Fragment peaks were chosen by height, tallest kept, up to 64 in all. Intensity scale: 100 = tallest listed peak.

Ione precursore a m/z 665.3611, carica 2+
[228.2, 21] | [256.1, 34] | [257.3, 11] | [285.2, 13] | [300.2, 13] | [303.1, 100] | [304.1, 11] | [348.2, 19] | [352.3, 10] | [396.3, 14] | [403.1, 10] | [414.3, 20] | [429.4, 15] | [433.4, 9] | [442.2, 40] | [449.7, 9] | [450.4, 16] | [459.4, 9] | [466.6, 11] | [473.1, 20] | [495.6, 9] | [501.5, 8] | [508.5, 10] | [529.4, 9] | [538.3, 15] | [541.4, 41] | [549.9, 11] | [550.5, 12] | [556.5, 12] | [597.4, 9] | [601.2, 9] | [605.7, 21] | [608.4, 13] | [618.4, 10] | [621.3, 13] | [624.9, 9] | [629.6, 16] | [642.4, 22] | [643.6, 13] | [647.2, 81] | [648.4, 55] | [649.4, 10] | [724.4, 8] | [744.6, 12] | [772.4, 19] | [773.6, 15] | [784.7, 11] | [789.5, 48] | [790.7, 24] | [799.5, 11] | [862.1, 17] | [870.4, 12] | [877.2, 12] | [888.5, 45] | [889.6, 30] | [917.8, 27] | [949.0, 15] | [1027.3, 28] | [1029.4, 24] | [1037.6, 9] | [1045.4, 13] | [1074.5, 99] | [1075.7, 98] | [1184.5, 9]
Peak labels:
- 303.1: y2 +KR
- 789.5: y6
- 888.5: y7 +V
- 1074.5: y8 +W
- 256.1: b2 +[Carbamidomethyl]-VV
- 442.2: b3 +W
- 541.4: b4 +V
- 1027.3: b8
- 285.2: y2-H2O
- 870.4: y7-H2O
- 228.2: a2
- 642.4: y5-H2O or a5
- 790.7: y6 iso1
- 889.6: y7 iso1
Candidates, best first:
#1 [Carbamidomethyl]-VVWVEEIDKR, probability 35%
#2 [Carbamidomethyl]-VVWVEELDKR, probability 35%
Leucine and isoleucine cannot be told apart here.
Precursor neutral mass: 1328.708 Da

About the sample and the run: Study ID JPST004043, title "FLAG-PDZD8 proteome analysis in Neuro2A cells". Biological source: Mus musculus. The study identifies proteins that bind PDZD8 in mouse Neuro2A cells. FLAG-PDZD8 complexes were purified with anti-FLAG antibody from cells stably expressing FLAG-PDZD8 or a control vector, and peptides found in the control were subtracted from those in the FLAG-PDZD8 pull-down. Conditions of this sample: strain: Neuro2A; material: anti-FLAG immunoprecipitate from whole cell extract; extract: anti-FLAG affinity purification, SDS-PAGE. The digestion used trypsin. What were the spectra measured on? LTQ Orbitrap. Low-resolution MS/MS; allow 0.5 m/z on fragment masses.